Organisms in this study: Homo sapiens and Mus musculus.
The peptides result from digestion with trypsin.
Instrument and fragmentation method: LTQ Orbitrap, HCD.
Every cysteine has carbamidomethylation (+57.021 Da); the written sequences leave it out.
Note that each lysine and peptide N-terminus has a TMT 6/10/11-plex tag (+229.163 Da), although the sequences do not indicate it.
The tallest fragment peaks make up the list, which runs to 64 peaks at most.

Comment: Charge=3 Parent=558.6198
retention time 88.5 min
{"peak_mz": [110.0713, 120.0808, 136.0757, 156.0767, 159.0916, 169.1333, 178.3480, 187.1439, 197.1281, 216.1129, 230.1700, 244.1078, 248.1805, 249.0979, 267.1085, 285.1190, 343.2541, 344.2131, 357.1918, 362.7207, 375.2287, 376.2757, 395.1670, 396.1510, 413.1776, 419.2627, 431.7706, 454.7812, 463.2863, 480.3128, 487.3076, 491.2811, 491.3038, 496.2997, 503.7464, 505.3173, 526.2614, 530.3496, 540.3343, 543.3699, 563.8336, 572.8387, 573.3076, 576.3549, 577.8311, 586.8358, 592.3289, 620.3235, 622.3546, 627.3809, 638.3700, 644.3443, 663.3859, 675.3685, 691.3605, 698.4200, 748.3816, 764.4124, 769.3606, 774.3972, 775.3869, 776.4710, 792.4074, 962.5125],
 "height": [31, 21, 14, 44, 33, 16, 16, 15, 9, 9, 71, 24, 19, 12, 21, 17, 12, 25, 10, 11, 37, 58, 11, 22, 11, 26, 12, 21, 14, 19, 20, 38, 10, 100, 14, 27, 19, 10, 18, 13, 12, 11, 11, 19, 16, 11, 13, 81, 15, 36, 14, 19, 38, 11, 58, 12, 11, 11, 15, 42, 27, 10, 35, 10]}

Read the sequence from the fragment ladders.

The neutral mass of the precursor (m/z 558.6198, 3+) is 1672.838 Da.

y ions: C-terminus first, starting mass water plus a proton (19.018):
y1 156.0767: +137.0589 = H
y2 285.1190: +129.0423 = E
y3 413.1776: +128.0586 = Q
y4 526.2614: +113.0838 = L/I
y6 769.3606: +243.0992 = a mass that would fit D + Q, or E + N, or G + W
Final y -> MH+: 904.48 = an unread stretch

The b ions, taken from the N-terminus, build up from a proton (1.007):
b1 344.2131: +343.2058 = N with the terminal +229.16
b2 491.2811: +147.0680 = F
b3 620.3235: +129.0424 = E
b4 691.3605: +71.0370 = A
b5 792.4074: +101.0469 = T
b7 962.5125: +170.1051 = a mass that would fit A + V, or G + L/I

Across the two ladders, b 792.4074 to the complement of y 769.3606: 113.08 = L/I
Across the two ladders, b 962.5125 to the complement of y 769.3606: 57.02 = G
Across the two ladders, b 962.5125 to the complement of y 526.2614: 186.08 = W

The spectrum is assigned to NFEATLGWLQEH, calculated mass 1672.841 Da. The masses do not tell L from I, so that choice is not read from the ladders.

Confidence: very high
Ions assigned: 620.3235 is b3; 230.1700 is tag ion; 691.3605 is b4; 156.0767 is y1; 774.3972 is b5-H2O; 491.2811 is b2; 792.4074 is b5; 159.0916 is Imm-W; 110.0713 is Imm-H; 775.3869 is b5-NH3; 344.2131 is b1; 244.1078 is int(GW); 396.1510 is y3-NH3; 120.0808 is Imm-F; 267.1085 is y2-H2O; 526.2614 is y4; 285.1190 is y2; 769.3606 is y6; 463.2863 is a2; 592.3289 is a3; 395.1670 is y3-H2O; 413.1776 is y3; 764.4124 is a5; 962.5125 is b7; 357.1918 is int(LGW); 216.1129 is int(GW-CO)